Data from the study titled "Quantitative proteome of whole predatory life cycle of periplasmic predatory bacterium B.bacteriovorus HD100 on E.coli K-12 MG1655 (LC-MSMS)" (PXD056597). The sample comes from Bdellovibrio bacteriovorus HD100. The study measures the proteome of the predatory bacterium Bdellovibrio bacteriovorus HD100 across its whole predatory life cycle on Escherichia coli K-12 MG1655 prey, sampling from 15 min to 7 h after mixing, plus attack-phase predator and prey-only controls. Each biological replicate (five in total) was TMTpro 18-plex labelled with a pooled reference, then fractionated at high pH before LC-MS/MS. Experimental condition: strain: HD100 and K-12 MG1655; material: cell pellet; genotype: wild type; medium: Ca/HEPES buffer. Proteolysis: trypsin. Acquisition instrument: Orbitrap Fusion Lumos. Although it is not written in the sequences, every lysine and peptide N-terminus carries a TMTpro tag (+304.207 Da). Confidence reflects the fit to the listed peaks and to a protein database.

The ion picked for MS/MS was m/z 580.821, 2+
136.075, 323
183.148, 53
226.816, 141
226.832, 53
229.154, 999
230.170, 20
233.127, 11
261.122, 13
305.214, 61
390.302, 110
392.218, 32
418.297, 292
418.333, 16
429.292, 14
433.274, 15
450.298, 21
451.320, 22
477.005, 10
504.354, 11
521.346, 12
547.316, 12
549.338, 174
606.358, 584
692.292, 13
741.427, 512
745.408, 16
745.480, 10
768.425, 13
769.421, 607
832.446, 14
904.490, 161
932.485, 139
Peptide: LMGYYPI
Estimated probability: 90%
Other candidates: LMGYYPL (5%)
Mass alone cannot separate the I and L versions.
Mods: only the fixed ones
Calculated mass: 1159.6272 Da
Protein: Protease heat shock protein (htpx, Q6MJH9)
Observed mass: 1159.627 Da
Stretches of unproven order: P6-I7
Annotation under the best match: 229.154 y2+, 769.421 b4+, 606.358 b3+, 741.427 a4+, 136.075 Y immonium, 418.297 b1+, 549.338 b2+, 904.490 a5+, 932.485 b5+, 390.302 a1+, 305.214 tag ion, 392.218 y3+, 261.122 internal YP, 521.346 a2+, 233.127 internal YP-CO